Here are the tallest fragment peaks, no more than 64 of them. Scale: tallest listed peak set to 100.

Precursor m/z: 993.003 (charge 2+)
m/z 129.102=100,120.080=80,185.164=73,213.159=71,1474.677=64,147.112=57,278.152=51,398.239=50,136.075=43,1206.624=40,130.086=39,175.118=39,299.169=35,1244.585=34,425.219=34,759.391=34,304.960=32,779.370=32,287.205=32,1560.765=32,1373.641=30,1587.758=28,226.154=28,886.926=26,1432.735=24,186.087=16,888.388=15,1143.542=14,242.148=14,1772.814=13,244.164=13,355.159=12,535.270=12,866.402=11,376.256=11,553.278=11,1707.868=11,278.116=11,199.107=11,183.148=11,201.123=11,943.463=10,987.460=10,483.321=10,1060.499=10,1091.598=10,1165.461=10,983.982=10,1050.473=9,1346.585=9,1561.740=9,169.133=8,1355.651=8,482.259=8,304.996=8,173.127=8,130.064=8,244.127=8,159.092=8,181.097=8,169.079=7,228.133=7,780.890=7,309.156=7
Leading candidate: not identified

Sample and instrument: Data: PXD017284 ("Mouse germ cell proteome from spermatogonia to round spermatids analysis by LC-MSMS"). Source species: Mus musculus. Sample conditions: material: male germ cells; fraction: fraction 4. Protease used: trypsin. Instrument: Q Exactive HF, HCD.